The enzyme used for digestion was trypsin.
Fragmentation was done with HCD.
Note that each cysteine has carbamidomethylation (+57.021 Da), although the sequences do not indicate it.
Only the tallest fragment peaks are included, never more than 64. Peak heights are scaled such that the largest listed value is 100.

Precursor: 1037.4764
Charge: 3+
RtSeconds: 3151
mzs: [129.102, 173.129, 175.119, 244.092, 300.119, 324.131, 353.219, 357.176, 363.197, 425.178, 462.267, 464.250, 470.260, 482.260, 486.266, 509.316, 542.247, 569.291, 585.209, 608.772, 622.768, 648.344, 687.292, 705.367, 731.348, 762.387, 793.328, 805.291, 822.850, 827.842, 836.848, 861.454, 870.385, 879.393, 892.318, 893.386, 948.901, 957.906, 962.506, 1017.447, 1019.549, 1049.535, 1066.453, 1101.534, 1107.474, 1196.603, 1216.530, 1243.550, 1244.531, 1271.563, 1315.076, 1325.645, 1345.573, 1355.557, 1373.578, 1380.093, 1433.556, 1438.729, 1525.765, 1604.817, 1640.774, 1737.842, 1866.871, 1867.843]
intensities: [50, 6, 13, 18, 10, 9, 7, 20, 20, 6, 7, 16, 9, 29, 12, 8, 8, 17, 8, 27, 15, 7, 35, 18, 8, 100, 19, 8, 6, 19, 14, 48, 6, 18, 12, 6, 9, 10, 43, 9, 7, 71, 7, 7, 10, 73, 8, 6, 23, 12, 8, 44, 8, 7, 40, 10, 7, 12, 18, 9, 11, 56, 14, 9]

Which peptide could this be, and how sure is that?
(pyro)-QLKESGYCTGHEPDSLEFSTVGGWVSTR
Estimated confidence: confident, 99%

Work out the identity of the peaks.
y1 at 175.119; y3 at 363.197; y4 at 462.267; y5 at 648.344; y6 at 705.367; y7 at 762.387; y8 at 861.454; y9 at 962.506; y10 at 1049.535; y11 at 1196.603; y12 at 1325.645; y13 at 1438.729; y14 at 1525.765; y15 at 1640.774; y16 at 1737.842; y17 at 1866.871; y23++ at 1271.563; y24++ at 1315.076; b3 at 353.219; b4 at 482.260; b5 at 569.291; b10 at 1107.474; b11 at 1244.531; b11++ at 622.768; b12 at 1373.578; b12++ at 687.292; b14++ at 793.328; b15++ at 836.848; b16++ at 893.386; b17++ at 957.906; b4-H2O at 464.250; b12-H2O at 1355.557; b15-H2O++ at 827.842; b17-H2O++ at 948.901; b19-NH3++ at 1066.453; a11 at 1216.530; a12 at 1345.573; int. PDS at 300.119; int. GHE at 324.131; int. TGHE at 425.178; int. PDSLE at 542.247

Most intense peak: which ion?
Ion y7 is the peak at m/z 762.387: the last 7 residues (GGWVSTR), charge 1+.

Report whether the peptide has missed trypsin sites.
It contains 1, located after K3.

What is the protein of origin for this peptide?
Alkyldihydroxyacetonephosphate synthase, peroxisomal (AGPS, O00116), residues 290 to 317.

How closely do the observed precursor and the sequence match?
Taking 1037.4769 as the calculated m/z, the error equals -0.4 ppm.